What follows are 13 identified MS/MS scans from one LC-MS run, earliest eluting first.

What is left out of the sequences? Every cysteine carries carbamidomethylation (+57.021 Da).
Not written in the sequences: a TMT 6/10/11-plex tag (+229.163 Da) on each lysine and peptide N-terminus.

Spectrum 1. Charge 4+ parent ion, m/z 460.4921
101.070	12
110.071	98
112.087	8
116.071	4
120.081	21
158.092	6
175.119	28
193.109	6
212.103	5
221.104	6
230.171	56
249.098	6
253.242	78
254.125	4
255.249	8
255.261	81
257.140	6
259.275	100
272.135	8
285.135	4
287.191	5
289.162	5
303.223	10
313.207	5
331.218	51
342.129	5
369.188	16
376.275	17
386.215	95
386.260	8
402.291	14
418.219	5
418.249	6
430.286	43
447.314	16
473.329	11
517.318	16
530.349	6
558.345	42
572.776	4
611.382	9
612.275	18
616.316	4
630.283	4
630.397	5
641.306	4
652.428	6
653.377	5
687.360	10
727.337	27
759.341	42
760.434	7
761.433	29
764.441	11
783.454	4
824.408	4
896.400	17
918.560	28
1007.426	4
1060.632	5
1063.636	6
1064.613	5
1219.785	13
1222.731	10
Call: TVQHFNRPEDPNR (very strong, 99%)
Modified residues: only the fixed ones
Formula: C76[13C]4H124N25[15N]O24
Protein: Uncharacterized protein (MGAL_10B091031, A0A8B6BW23)
Position in protein: 109-121
Taxon: Mytilus galloprovincialis
Measured neutral mass: 1837.939 Da
Stretches of unproven order: F5-R7, E9-D10
Fragment ions: immonium Q at 101.070; immonium H at 110.071; immonium R-17 at 112.087; immonium F at 120.081; y1-17 at 158.092; y1 at 175.119; PN internal at 212.103; cleaved tag at 230.171; HF-28 internal at 257.140; y2-17 at 272.135; HF internal at 285.135; y2 at 289.162; a1 at 303.223; b1 at 331.218; PED internal at 342.129; y3-17 at 369.188; y3 at 386.215; a2 at 402.291; FNR internal at 418.219; b2 at 430.286; a3 at 530.349; b3 at 558.345; y9^2 at 572.776; y5-18 at 612.275; y5 at 630.283; y10^2 at 641.306; y6 at 727.337; b12-17^2 at 824.408

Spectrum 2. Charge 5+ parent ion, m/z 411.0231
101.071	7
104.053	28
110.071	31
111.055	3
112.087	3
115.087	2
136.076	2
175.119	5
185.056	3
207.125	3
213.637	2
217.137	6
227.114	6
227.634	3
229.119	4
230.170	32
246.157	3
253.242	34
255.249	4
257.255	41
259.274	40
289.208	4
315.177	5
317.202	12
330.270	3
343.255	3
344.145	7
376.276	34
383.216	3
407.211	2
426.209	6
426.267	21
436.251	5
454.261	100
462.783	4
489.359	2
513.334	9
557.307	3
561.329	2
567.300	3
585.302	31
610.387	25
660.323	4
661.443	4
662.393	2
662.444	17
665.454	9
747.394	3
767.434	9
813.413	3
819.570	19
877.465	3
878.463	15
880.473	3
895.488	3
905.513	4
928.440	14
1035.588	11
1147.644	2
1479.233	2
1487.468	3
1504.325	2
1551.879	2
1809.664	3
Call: SHMLDDAQASRPHK (very strong, 99%)
Modified residues: only the fixed ones
Formula: C81[13C]8H145N25[15N]2O26S
Protein: Heterogeneous nuclear ribonucleoprotein A1/A3 (MGAL_10B015944, A0A8B6D225)
Position in protein: 89-102
Taxon: Mytilus galloprovincialis
Measured neutral mass: 2050.079 Da
Stretches of unproven order: L4-D5, A7-Q8, A9-R11
Fragment ions: immonium Q at 101.071; immonium M at 104.053; immonium H at 110.071; immonium R-17 at 112.087; b2^2 at 227.634; LD internal at 229.119; cleaved tag at 230.170; a1 at 289.208; ASR internal at 315.177; b1 at 317.202; LDD internal at 344.145; y1 at 376.276; b5^2 at 407.211; a2 at 426.267; b2-18 at 436.251; b2 at 454.261; y6^2 at 462.783; y2 at 513.334; a3 at 557.307; b3 at 585.302; y3 at 610.387; b5 at 813.413; b6 at 928.440; y7-17 at 1035.588

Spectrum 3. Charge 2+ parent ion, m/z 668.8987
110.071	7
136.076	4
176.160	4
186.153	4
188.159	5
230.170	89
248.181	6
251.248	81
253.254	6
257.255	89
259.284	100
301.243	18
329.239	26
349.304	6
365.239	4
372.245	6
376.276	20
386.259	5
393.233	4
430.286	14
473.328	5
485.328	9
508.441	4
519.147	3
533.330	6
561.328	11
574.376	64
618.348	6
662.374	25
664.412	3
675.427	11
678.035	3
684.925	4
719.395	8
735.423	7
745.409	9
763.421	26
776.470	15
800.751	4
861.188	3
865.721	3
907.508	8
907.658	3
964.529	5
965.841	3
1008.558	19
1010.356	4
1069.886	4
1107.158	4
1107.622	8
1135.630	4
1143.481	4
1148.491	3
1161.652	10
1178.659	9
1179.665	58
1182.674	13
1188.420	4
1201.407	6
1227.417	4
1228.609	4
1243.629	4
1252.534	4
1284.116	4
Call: VTMTTPTK (very strong, 99%)
Modified residues: only the fixed ones
Formula: C53[13C]8H107N11[15N]2O17S
Protein: Calponin-homology (CH) domain-containing protein (MGAL_10B092334B, A0A8B6CEG0)
Taxon: Mytilus galloprovincialis
Measured neutral mass: 1335.783 Da
Stretches of unproven order: P6-T7
Fragment ions: cleaved tag at 230.170; a1 at 301.243; b1 at 329.239; y1 at 376.276; b2 at 430.286; a3 at 533.330; b3 at 561.328; y3 at 574.376; b4 at 662.374; y4 at 675.427; a5 at 735.423; b5-18 at 745.409; b5 at 763.421; y5 at 776.470; y6 at 907.508; y7 at 1008.558

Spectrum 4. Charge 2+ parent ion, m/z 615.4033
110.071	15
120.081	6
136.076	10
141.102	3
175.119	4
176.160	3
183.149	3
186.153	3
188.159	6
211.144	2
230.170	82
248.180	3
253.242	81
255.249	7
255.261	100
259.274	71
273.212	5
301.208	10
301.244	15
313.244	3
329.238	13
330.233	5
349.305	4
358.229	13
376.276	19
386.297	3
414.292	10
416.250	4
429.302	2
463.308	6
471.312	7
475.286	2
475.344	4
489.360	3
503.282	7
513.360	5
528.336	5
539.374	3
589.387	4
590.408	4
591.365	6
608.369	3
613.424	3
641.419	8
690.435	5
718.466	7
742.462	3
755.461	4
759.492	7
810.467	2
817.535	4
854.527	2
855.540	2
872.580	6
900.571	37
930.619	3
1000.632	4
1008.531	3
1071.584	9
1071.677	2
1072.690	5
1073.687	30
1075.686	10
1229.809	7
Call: QIGLNVK (strong, 90%)
Modified residues: only the fixed ones
Formula: C50[13C]8H102N12[15N]2O14
Protein: D-3-phosphoglycerate dehydrogenase (MGAL_10B088434, A0A8B6CAF7)
Position in protein: 404-410
Taxon: Mytilus galloprovincialis
Measured neutral mass: 1228.792 Da
Stretches of unproven order: none
Fragment ions: cleaved tag at 230.170; a1 at 330.233; b1 at 358.229; y1 at 376.276; b2 at 471.312; y2 at 475.344; b3 at 528.336; y3 at 589.387; a4 at 613.424; b4 at 641.419; y5-17 at 742.462; b5 at 755.461; y5 at 759.492; b6 at 854.527; y6 at 872.580

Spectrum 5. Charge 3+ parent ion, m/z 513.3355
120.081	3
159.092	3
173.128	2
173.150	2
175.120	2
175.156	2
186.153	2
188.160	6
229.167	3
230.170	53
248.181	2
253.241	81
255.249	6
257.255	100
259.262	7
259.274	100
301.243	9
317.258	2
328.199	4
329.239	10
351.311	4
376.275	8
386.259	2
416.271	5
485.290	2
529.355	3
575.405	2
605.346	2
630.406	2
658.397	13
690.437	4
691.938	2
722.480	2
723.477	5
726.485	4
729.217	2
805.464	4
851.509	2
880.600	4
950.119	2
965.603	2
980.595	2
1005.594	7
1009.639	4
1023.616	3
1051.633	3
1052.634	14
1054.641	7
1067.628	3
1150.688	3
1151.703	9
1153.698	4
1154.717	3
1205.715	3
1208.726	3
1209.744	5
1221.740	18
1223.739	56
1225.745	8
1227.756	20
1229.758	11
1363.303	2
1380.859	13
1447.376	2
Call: VSLEFKK (strong, 90%)
Modified residues: only the fixed ones
Formula: C64[13C]12H127N12[15N]3O17
Protein: Transglutaminase-like domain-containing protein (MGAL_10B086807, A0A8B6H439)
Position in protein: 395-401
Taxon: Mytilus galloprovincialis
Measured neutral mass: 1536.985 Da
Stretches of unproven order: none
Fragment ions: immonium F at 120.081; cleaved tag at 230.170; a1 at 301.243; b1 at 329.239; y1 at 376.275; b2 at 416.271; b3 at 529.355; a4 at 630.406; b4 at 658.397; b5 at 805.464; y3 at 880.600; y4 at 1009.639; y6 at 1209.744

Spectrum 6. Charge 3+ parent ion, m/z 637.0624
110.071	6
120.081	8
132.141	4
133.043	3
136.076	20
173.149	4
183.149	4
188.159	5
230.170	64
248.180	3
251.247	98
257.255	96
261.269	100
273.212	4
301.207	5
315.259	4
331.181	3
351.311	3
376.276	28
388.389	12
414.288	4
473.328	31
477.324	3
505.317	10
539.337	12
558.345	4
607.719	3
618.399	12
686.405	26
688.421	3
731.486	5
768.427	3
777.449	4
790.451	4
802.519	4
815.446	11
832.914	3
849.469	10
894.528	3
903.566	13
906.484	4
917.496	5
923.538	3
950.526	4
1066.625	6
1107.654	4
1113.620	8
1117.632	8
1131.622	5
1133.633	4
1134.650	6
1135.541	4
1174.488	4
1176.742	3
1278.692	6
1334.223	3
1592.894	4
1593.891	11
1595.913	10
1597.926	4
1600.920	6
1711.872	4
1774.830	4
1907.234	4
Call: AANKYTALIEK (strong, 90%)
Modified residues: only the fixed ones
Formula: C79[13C]12H152N17[15N]3O23
Protein: Cilia- and flagella-associated protein 206 (MGAL_10B006720, A0A8B6GA24)
Position in protein: 236-246
Taxon: Mytilus galloprovincialis
Measured neutral mass: 1908.165 Da
Stretches of unproven order: A2-K4
Fragment ions: immonium Y at 136.076; cleaved tag at 230.170; a1 at 273.212; b1 at 301.207; y1 at 376.276; y2 at 505.317; y3 at 618.399; y4 at 731.486; y5 at 802.519; y6 at 903.566; y7 at 1066.625; b6 at 1107.654

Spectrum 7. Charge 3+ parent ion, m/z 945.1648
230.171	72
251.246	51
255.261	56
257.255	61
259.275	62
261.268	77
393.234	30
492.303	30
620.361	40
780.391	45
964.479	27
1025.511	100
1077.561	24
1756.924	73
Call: YVQCPSLPYNKPGTTYTMVR (strong, 90%)
Modified residues: only the fixed ones
Formula: C122[13C]8H203N29[15N]2O35S2
Protein: Coatomer subunit gamma (MGAL_10B001934, A0A8B6BSR2)
Position in protein: 692-711
Taxon: Mytilus galloprovincialis
Measured neutral mass: 2832.473 Da
Stretches of unproven order: P5-S6, P8-K11, P12-R20
Fragment ions: cleaved tag at 230.171; b1 at 393.234; b2 at 492.303; b3 at 620.361; b4 at 780.391; b6 at 964.479; y9 at 1025.511; b7 at 1077.561; y13 at 1756.924

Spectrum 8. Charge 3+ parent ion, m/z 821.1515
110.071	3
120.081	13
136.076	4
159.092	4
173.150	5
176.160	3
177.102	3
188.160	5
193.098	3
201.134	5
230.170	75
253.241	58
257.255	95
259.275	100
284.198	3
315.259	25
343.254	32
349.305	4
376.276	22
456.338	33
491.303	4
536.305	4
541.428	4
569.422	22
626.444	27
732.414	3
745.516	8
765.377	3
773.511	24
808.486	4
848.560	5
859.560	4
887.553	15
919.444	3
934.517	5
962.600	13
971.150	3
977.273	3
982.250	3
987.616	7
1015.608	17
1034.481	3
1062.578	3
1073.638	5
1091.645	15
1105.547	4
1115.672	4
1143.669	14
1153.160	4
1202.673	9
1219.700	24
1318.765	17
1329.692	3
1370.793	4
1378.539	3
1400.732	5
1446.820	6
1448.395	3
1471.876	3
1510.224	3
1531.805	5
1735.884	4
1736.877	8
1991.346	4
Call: ILLGFNQQVQENKDK (very strong, 99%)
Modified residues: only the fixed ones
Formula: C102[13C]12H188N25[15N]3O31
Protein: Laminin, gamma 1 (MGAL_10B079776, A0A8B6GPC6)
Position in protein: 1400-1414
Taxon: Mytilus galloprovincialis
Measured neutral mass: 2460.433 Da
Stretches of unproven order: none
Fragment ions: immonium F at 120.081; cleaved tag at 230.170; LLG internal at 284.198; a1 at 315.259; b1 at 343.254; y1 at 376.276; b2 at 456.338; y2 at 491.303; a3 at 541.428; b3 at 569.422; b4 at 626.444; a5 at 745.516; b5 at 773.511; y3 at 848.560; a6 at 859.560; b6 at 887.553; y4 at 962.600; a7 at 987.616; b7 at 1015.608; y5-18 at 1073.638; y5 at 1091.645; a8 at 1115.672; b8 at 1143.669; y6-17 at 1202.673; y6 at 1219.700; y7 at 1318.765; b10 at 1370.793; y8 at 1446.820

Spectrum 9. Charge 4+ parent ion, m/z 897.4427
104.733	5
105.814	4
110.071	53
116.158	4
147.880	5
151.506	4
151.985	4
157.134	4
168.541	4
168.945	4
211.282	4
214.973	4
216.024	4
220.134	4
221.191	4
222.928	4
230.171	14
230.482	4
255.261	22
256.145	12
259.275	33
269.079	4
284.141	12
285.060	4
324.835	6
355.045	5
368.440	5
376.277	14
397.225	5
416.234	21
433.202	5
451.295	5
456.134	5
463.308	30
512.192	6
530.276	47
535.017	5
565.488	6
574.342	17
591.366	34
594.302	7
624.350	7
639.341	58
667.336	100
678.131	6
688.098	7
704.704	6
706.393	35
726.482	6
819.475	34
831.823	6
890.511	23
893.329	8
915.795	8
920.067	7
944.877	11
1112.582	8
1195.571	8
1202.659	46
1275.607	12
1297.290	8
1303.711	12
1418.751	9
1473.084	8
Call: ADNHPWLGGTIYSMHQMDTPNTALDQSK (strong, 90%)
Modified residues: only the fixed ones
Formula: C150[13C]8H242N40[15N]2O49S2
Protein: Uncharacterized protein (MGAL_10B064882, A0A8B6D8W8)
Position in protein: 104-131
Taxon: Mytilus galloprovincialis
Measured neutral mass: 3585.742 Da
Stretches of unproven order: A1-D2, P5-D18, P20-T22
Fragment ions: immonium H at 110.071; cleaved tag at 230.171; PW-28 internal at 256.145; PW internal at 284.141; y1 at 376.277; PWL internal at 397.225; b2 at 416.234; y2 at 463.308; HQMD internal at 512.192; b3 at 530.276; y3-17 at 574.342; y3 at 591.366; a4 at 639.341; b4 at 667.336; y4 at 706.393; y5 at 819.475; y6 at 890.511; y9 at 1202.659; y10 at 1303.711

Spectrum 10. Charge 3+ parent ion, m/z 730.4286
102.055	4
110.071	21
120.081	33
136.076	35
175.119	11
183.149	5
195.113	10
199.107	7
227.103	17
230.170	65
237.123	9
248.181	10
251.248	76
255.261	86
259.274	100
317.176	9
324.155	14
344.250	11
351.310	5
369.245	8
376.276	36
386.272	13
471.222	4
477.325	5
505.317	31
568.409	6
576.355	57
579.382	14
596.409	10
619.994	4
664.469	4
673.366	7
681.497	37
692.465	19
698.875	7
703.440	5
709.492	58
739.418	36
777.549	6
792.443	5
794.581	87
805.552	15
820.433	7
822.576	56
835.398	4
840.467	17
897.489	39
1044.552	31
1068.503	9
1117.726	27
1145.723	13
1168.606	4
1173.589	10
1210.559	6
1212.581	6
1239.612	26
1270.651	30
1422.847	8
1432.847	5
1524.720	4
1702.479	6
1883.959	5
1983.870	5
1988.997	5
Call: RPLLIPPEFGTYAEK (very strong, 99%)
Modified residues: only the fixed ones
Formula: C98[13C]8H167N21[15N]2O26
Protein: Adenylate kinase (MGAL_10B092028, A0A8B6H7L7)
Position in protein: 6-20
Taxon: Mytilus galloprovincialis
Measured neutral mass: 2188.264 Da
Stretches of unproven order: P2-L3
Fragment ions: immonium E at 102.055; immonium F at 120.081; immonium Y at 136.076; PP internal at 195.113; PE-28 internal at 199.107; PE internal at 227.103; cleaved tag at 230.170; PPE internal at 324.155; y1 at 376.276; b1 at 386.272; PPEF internal at 471.222; y2 at 505.317; a3 at 568.409; y3 at 576.355; b3-17 at 579.382; b3 at 596.409; a4 at 681.497; b4-17 at 692.465; b4 at 709.492; y4 at 739.418; a5 at 794.581; b5-17 at 805.552; b5 at 822.576; y5 at 840.467; y6 at 897.489; y7 at 1044.552; a8 at 1117.726; b8 at 1145.723; y8 at 1173.589; y9 at 1270.651; b11-18 at 1432.847

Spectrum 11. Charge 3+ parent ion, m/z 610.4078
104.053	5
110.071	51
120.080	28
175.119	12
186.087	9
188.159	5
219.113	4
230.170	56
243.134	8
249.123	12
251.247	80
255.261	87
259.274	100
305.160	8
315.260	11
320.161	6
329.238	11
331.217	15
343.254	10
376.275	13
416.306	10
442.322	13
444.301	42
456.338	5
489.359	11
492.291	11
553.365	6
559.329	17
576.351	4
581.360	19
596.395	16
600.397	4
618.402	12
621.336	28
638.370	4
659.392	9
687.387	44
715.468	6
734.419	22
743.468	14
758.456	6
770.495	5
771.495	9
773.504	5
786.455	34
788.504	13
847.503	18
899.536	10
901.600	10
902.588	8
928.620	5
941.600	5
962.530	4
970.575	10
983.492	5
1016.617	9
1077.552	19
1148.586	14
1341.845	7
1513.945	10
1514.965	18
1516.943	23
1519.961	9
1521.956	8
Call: IIKDLGLELK (strong, 90%)
Modified residues: only the fixed ones
Formula: C77[13C]12H156N15[15N]3O21
Protein: Persulfide dioxygenase ETHE1, mitochondrial (MGAL_10B028563, A0A8B6D2Y8)
Position in protein: 52-61
Taxon: Mytilus galloprovincialis
Measured neutral mass: 1828.202 Da
Stretches of unproven order: G6-L7
Fragment ions: cleaved tag at 230.170; a1 at 315.260; b1 at 343.254; y1 at 376.275; b2 at 456.338; y2 at 489.359; y3-18 at 600.397; y3 at 618.402; y5-18 at 770.495; y5 at 788.504; b4 at 928.620; y7 at 1016.617

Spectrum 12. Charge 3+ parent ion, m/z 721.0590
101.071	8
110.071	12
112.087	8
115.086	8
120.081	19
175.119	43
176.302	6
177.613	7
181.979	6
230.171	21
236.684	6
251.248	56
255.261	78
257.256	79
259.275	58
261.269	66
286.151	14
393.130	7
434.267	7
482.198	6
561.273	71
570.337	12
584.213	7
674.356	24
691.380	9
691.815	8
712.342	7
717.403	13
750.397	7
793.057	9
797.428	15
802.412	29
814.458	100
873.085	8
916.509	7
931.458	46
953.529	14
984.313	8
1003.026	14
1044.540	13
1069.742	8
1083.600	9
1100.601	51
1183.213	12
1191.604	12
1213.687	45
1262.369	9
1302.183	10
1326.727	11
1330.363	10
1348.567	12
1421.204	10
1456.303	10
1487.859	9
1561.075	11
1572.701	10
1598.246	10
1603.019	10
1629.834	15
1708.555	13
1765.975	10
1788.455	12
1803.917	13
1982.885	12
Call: ESDLQELFRPFGPIQR (very strong, 99%)
Modified residues: only the fixed ones
Formula: C95[13C]4H154N25[15N]O28
Protein: Eukaryotic translation initiation factor 3 subunit G (MGAL_10B086930, A0A8B6FYC3)
Position in protein: 381-396
Taxon: Mytilus galloprovincialis
Measured neutral mass: 2160.155 Da
Stretches of unproven order: E1-D3, G12-Q15
Fragment ions: immonium Q at 101.071; immonium R-17 at 112.087; immonium F at 120.081; y1 at 175.119; cleaved tag at 230.171; y2-17 at 286.151; b3 at 561.273; y5 at 570.337; b4 at 674.356; y6 at 717.403; y7-17 at 797.428; b5 at 802.412; y7 at 814.458; b6 at 931.458; y8-17 at 953.529; b7 at 1044.540; y9-17 at 1100.601; b8 at 1191.604; y10-17 at 1213.687

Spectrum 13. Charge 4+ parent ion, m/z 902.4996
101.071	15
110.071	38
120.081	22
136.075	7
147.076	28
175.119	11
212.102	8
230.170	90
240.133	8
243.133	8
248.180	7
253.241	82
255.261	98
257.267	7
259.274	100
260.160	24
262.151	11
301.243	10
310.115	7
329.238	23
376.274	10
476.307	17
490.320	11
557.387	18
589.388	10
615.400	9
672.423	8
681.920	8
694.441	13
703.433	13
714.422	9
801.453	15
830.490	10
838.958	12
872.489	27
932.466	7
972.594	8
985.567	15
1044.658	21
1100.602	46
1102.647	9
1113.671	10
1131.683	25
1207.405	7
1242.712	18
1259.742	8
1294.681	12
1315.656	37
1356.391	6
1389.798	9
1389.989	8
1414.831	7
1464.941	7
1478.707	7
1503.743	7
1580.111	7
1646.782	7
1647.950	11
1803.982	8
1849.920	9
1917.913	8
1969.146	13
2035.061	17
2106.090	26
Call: VFINGKCIGGGDETQALEQSGKLSGLLQ (strong, 90%)
Modified residues: only the fixed ones
Formula: C149[13C]12H267N38[15N]3O49S
Protein: Glutaredoxin 3 (MGAL_10B007503, A0A8B6F9G8)
Position in protein: 78-105
Taxon: Mytilus galloprovincialis
Measured neutral mass: 3605.969 Da
Stretches of unproven order: G5-D12, E13-Q15, L17-E18, G21-L26
Fragment ions: immonium Q at 101.071; immonium F at 120.081; y1 at 147.076; cleaved tag at 230.170; y2-17 at 243.133; y2 at 260.160; a1 at 301.243; b1 at 329.238; b2 at 476.307; b3 at 589.388; SGKL internal at 615.400; b4 at 703.433; b12^2 at 838.958; y8 at 1044.658; y9-18 at 1113.671; y9 at 1131.683; y10-17 at 1242.712; y10 at 1259.742; precursor^2 at 1803.982; b15 at 2035.061; b16 at 2106.090

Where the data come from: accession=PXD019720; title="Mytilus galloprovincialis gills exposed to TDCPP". Sample species: Mytilus galloprovincialis. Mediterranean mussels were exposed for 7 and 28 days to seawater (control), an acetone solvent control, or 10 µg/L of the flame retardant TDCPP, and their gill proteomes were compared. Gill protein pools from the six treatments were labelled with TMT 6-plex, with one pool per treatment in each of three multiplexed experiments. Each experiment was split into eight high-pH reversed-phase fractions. Sample conditions: run type: fraction series; material: gills; mixed conditions: control, solvent control (acetone) and TDCPP 10 µg/L at 7 and 28 days; extract: high pH reversed-phase peptide fraction; fraction: fraction 7. The digestion used trypsin. Spectra from LTQ Orbitrap Elite.